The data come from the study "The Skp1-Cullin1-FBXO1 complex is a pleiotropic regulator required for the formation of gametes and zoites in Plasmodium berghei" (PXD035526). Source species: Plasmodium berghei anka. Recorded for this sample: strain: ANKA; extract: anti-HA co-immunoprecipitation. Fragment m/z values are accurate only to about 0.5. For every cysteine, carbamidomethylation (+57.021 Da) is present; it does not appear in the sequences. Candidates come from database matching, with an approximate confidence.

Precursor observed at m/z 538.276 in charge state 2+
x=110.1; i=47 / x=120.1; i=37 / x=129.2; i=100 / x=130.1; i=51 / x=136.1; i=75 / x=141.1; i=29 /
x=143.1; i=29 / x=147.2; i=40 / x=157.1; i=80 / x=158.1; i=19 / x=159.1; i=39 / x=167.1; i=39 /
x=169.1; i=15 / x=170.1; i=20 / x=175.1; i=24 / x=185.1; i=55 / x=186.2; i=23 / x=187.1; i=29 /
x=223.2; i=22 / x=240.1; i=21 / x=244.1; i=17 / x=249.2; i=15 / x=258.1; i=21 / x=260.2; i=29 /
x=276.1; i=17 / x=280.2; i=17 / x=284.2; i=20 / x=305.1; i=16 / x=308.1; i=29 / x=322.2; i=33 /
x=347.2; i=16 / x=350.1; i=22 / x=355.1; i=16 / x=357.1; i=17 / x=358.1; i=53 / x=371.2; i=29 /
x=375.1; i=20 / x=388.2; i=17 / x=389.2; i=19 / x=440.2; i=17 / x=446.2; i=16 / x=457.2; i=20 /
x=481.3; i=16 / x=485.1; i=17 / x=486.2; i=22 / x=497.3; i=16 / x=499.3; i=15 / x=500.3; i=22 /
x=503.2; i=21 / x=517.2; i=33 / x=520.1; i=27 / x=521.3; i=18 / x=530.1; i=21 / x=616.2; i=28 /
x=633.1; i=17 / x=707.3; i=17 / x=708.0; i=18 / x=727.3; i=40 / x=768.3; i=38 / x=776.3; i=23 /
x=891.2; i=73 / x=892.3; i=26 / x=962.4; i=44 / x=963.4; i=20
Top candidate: LADCVQEIK (prob. 0.99)
Elemental formula: C45H78N12O16S
Bond coverage: 8 of 8
Annotation:
- y1+, 147.2
- a2+, 157.1
- b2-H2O+, 167.1
- b2+, 185.1
- y2+, 260.2
- y3-H2O+, 371.2
- y3+, 389.2
- y7++, 446.2
- y4+, 517.2
- y5+, 616.2
- y6+, 776.3
- y7+, 891.2
- y7+ M+1, 892.3
- y8+, 962.4
- y8+ M+1, 963.4